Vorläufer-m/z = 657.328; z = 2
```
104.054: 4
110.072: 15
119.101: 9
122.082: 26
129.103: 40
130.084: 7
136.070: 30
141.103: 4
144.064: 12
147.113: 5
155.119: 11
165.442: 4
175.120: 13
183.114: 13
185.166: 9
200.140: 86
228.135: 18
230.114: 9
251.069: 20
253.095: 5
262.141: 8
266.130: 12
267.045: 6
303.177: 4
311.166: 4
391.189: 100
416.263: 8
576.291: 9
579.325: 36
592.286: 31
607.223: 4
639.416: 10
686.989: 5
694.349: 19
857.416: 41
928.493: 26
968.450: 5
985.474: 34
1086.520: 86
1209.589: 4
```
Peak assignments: 175.120 -> y1 +R | 303.177 -> y2 +Q | 416.263 -> y3 +L | 579.325 -> y4 +Y | 694.349 -> y5 +D | 857.416 -> y6 +Y | 985.474 -> y7 +Q | 1086.520 -> y8 +T | 228.135 -> b2 +NI | 968.450 -> y7-NH3 | 311.166 -> b3-H2O | 200.140 -> a2 | 230.114 -> int TQ
Top candidate: NITQYDYLQR
Confidence in the match: firm, 99%
Mods: none
Chemical formula: C58H88N16O19
Explained intensity: 46%
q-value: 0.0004
Neutral mass: 1312.641 Da

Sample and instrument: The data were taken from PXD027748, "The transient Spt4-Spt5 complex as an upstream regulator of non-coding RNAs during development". Sample from Paramecium tetraurelia. The sample: material: whole-cell extract; time: beginning of sexual cycle (meiosis); medium: WGP medium, then starved; extract: anti-FLAG immunoprecipitate. The peptides result from digestion with trypsin. Spectra were acquired on Q Exactive.